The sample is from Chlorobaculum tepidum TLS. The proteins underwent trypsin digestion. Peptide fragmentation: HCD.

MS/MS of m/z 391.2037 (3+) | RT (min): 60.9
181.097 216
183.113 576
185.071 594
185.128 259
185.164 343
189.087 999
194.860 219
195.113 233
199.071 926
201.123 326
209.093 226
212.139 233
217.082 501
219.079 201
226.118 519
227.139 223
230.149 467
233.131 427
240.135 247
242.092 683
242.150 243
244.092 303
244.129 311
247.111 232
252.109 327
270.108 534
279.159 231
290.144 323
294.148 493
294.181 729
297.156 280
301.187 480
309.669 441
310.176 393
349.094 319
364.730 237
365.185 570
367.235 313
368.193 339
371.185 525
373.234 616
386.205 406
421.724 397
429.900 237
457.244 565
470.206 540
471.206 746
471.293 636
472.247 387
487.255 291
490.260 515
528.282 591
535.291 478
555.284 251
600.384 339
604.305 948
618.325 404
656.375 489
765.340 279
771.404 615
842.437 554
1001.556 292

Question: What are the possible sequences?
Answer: IDTADKAYFK
Est. probability: 99%

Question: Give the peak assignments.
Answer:
294.18,y2
771.40,y6
528.28,y4
457.24,y3
842.44,y7
656.38,y5
386.21,y6^2
421.72,y7^2
472.25,y8^2
201.12,a2

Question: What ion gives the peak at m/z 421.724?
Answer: m/z 421.724 is labelled y7^2, which refers to the last 7 residues (ADKAYFK), charge 2+.

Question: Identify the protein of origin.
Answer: Glycosyl transferase, group 1 family protein (CT0839, Q8KE51), residues 210 to 219.

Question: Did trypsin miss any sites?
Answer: 1 skipped, after K6.